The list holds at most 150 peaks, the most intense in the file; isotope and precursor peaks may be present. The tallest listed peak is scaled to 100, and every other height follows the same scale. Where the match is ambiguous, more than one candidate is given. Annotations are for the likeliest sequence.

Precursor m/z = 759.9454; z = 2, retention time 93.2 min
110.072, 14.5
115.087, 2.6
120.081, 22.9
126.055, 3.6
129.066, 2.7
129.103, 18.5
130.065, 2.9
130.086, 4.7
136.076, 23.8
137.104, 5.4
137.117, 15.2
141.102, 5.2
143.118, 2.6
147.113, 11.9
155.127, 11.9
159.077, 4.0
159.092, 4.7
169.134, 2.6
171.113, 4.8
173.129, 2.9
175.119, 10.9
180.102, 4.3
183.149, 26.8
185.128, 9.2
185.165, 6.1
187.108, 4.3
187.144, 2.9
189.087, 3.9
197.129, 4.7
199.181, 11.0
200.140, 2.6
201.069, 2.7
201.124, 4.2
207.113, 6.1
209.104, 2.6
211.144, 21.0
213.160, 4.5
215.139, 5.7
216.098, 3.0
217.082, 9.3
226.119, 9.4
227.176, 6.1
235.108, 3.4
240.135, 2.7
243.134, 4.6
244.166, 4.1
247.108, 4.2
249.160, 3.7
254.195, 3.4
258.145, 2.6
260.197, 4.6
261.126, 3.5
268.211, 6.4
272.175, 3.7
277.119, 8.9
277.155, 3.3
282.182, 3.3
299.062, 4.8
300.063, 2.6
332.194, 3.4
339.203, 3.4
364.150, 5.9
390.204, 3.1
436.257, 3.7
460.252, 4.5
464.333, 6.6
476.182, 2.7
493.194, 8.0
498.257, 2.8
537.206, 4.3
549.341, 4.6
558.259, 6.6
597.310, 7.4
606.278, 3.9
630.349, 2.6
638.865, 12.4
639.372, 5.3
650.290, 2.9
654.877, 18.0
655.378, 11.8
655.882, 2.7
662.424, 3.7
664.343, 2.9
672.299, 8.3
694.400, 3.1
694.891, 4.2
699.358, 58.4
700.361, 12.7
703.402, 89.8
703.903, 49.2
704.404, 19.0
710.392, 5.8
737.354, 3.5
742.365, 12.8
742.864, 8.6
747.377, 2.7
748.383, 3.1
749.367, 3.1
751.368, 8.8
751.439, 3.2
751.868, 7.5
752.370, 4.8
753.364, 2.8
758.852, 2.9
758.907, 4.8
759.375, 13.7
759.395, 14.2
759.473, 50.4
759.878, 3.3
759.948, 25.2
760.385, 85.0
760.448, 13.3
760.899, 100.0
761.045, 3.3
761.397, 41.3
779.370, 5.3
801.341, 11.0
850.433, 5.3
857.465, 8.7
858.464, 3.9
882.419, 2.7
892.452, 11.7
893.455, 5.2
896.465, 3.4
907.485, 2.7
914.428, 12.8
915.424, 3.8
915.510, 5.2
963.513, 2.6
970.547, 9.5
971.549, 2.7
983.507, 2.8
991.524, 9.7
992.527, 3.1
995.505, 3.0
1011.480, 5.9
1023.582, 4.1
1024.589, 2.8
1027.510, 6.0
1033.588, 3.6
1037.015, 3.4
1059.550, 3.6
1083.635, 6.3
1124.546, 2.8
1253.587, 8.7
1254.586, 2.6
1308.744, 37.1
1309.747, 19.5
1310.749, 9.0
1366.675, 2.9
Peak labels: y1 +K = 147.113, y3 +GQ = 332.194, y4 +Q = 460.252, y5 +H = 597.310, y6 +I = 710.392, y7 +F = 857.465, y8 +L = 970.547, y9 +L = 1083.635, y11 +PQ = 1308.744, y11²⁺ = 654.877, y12²⁺ +P = 703.402, b2 +LP = 211.144, b4 +PQ = 436.257, b5 +L = 549.341, b6 +L = 662.424, y1-H2O = 129.103, y1-NH3 = 130.086, y2-NH3 = 258.145, y12-NH3²⁺ = 694.891, a2 = 183.149, precursor²⁺ = 759.948, int(PQL) = 339.203, imm. H = 110.072, imm. F = 120.081, y11²⁺+i = 655.378, y11²⁺+2i = 655.882, y12²⁺+i = 703.903, y12²⁺+2i = 704.404, precursor²⁺+i = 760.448, y7+i = 858.464, y8+i = 971.549, y11+i = 1309.747, y11+2i = 1310.749
Possible identities:
1) LPPQLLFIHQGQK	almost certain, 99%
Mods: none; Formula: C72H115N19O17; Theoretical neutral mass: 1517.8718 Da; Precursor mass error: +2.9 ppm; Share of listed intensity explained: 34%; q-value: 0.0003; From protein: Glutamate-rich WD repeat-containing protein 1 (l(2)09851, Q8SYL1); Protein positions: 413-425; Taxon: Drosophila melanogaster; Measured neutral mass: 1517.876 Da; Order not fixed by the main ion series: P3-Q4, G11-Q12

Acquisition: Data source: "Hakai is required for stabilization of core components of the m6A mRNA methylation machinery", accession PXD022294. This one is from Drosophila melanogaster. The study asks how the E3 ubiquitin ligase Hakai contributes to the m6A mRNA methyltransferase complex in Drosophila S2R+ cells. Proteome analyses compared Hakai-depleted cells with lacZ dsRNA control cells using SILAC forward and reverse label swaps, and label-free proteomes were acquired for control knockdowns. Experimental condition: strain: S2R+; material: cells; silac mix: Hakai knockdown (heavy) vs lacZ control knockdown (light), forward. Cleavage enzyme: trypsin. The instrument in this experiment was Q Exactive Plus; ions were fragmented by HCD.